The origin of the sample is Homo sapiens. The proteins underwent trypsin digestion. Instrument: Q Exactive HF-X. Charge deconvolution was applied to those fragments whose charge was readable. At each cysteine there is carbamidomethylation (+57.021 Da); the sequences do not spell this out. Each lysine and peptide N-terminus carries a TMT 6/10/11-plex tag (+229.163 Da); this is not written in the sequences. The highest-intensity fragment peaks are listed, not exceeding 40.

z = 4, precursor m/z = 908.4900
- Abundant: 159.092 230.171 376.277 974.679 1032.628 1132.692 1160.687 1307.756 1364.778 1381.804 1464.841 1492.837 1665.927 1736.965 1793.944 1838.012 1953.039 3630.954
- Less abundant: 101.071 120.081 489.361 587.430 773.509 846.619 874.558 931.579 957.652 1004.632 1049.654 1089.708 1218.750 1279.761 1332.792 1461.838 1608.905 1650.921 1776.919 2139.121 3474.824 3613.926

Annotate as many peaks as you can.
101.07 [imm. Q]; 120.08 [imm. F]; 159.09 [imm. W]; 230.17 [whole tag]; 376.28 [y1]; 489.36 [y2]; 587.43 [b1]; 773.51 [b2]; 846.62 [y3]; 874.56 [b3]; 931.58 [b4]; 957.65 [y4-NH3]; 974.68 [y4]; 1004.63 [a5]; 1032.63 [b5]; 1089.71 [y5]; 1132.69 [a6]; 1160.69 [b6]; 1218.75 [y6]; 1279.76 [a7]; 1307.76 [b7]; 1332.79 [y7]; 1364.78 [b8]; 1461.84 [y8]; 1464.84 [a9]; 1492.84 [b9]; 1608.91 [y9]; 1665.93 [y10]; 1736.97 [y11]; 1776.92 [b11-NH3]; 1793.94 [b11]; 1838.01 [y12]; 1953.04 [y13]; 2139.12 [y14]; 3630.95 [precursor]

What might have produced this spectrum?
KWTGTQFGQWDTAGFENEDQKLK (confidence 99%)

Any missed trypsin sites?
The peptide has 2, after K1 and K21.

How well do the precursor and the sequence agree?
The calculated m/z is 908.4895, so the error is +0.5 ppm.

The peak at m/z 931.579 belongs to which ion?
The ion b4 gives the peak at m/z 931.579; it corresponds to the first 4 residues (KWTG), charge 1+.

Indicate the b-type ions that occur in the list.
b1, b2, b3, b4, b5, b6, b7, b8, b9 and b11.